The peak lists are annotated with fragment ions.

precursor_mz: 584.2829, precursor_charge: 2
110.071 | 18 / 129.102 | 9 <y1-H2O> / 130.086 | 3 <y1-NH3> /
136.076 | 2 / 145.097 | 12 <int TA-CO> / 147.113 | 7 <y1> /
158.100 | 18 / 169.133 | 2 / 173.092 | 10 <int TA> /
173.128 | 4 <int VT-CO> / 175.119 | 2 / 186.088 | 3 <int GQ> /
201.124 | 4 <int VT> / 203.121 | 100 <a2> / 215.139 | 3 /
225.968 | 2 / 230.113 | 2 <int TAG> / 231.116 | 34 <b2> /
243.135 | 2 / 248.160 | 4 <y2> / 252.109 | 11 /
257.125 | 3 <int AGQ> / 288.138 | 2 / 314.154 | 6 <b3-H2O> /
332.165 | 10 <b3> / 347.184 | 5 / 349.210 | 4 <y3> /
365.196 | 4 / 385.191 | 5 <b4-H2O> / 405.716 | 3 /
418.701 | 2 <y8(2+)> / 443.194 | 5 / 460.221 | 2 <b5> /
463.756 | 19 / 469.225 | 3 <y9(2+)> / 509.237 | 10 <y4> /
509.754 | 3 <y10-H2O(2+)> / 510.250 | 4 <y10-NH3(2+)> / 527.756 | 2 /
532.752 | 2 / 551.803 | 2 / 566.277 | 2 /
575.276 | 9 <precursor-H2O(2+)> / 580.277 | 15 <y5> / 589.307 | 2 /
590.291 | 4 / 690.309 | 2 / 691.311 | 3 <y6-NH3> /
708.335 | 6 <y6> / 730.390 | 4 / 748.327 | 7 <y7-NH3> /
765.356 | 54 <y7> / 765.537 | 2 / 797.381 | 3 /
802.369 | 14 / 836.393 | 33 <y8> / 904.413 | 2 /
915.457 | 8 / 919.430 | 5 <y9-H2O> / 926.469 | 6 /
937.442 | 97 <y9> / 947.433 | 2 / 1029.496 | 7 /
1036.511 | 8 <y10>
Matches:
  MVTAGQAC[+57.0215]TTK (0.90)
PTMs: carbamidomethylation on C8
Chemical formula: C46H82N14O17S2
Error: +7.6 ppm
Measured neutral mass: 1166.551 Da
Termini: one end was not made by the enzyme
Residues the ladder does not order: none

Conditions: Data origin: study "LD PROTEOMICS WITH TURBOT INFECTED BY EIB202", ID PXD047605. This one is from Scophthalmus maximus. Conditions of this sample: material: liver lipid droplets; time: 48 hours post-injection; treatment: PBS injection (control). Digestion: trypsin. Measured on Q Exactive HF (HCD).